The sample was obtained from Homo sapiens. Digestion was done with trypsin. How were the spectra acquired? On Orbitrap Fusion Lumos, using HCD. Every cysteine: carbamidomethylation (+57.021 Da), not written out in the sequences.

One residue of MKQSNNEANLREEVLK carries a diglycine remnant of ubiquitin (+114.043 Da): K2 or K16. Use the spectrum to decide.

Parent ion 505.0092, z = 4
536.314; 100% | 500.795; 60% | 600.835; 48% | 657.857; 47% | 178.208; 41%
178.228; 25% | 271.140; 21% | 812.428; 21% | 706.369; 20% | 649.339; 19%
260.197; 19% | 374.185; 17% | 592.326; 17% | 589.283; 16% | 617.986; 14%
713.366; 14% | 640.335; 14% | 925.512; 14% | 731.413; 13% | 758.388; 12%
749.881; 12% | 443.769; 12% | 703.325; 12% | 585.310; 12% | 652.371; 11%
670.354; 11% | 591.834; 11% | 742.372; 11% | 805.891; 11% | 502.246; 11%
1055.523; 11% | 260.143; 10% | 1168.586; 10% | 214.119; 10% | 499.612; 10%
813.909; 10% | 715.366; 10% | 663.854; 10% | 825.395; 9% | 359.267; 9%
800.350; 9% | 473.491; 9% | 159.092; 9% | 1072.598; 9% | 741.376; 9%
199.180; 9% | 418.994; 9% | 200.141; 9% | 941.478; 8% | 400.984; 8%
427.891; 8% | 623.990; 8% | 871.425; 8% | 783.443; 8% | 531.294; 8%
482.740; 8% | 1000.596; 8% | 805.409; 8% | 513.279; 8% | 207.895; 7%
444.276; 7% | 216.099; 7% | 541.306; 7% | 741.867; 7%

The position is K2, as in MK[GG]QSNNEANLREEVLK. A fit to y2 at 260.197, y9^2+ at 536.314 and y10^2+ at 600.835 is obtained with K2 and not with K16.

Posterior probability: 99%
Matched peaks: 536.314 -> y9^2+ | 500.795 -> y8^2+ | 600.835 -> y10^2+ | 657.857 -> y11^2+ | 706.369 -> y12-NH3^2+ | 649.339 -> y11-NH3^2+ | 260.197 -> y2 | 374.185 -> b2 | 592.326 -> y10-NH3^2+ | 589.283 -> b4 | 758.388 -> y13^2+ | 749.881 -> y13-NH3^2+ | 443.769 -> y7^2+ | 703.325 -> b5 | 591.834 -> y10-H2O^2+ | 502.246 -> b3 | 813.909 -> y14-NH3^2+ | 359.267 -> y3 | 800.350 -> b6-NH3 | 1000.596 -> y8 | 513.279 -> int(NLRE) | 216.099 -> int(QS)